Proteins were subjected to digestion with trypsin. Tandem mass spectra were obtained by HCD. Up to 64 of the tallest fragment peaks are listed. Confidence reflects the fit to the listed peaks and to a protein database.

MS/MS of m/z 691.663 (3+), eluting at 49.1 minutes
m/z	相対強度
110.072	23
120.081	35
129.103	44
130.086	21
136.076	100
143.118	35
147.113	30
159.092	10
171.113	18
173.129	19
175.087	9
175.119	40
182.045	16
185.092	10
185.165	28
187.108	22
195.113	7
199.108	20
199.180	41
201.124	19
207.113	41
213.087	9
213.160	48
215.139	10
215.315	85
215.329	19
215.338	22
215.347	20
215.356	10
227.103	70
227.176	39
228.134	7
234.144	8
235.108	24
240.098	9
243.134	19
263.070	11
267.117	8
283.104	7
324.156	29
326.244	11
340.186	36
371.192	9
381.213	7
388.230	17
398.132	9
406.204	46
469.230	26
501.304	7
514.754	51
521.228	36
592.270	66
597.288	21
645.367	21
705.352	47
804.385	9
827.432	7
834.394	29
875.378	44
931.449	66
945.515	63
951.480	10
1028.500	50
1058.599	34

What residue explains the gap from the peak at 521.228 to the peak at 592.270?
Delta = 71.042; match: alanine (A) (residue mass 71.037).

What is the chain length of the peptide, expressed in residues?
The peptide has 19 residues.

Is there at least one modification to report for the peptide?
No reportable modification.

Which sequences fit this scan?
* GIPELEQYDPPELADSSGR (very high, 99%)

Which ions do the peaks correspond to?
136.076 is Imm-Y, 592.270 is y6, 931.449 is y9, 514.754 is y10++, 1028.500 is y10, 705.352 is y7, 406.204 is y4, 175.119 is y1, 340.186 is int(IPE), 521.228 is y5, 143.118 is a2, 324.156 is int(PPE), 834.394 is y8, 469.230 is int(PELE), 597.288 is int(PELEQ), 171.113 is b2, 371.192 is int(LEQ)
Probable co-eluting peptide: VIIIGSGVSGLAAAR, 2+, precursor 692.42. Ions: 213.160 is b2, 326.244 is b3, 388.230 is y4, 645.367 is y7, 945.515 is y11, 1058.599 is y12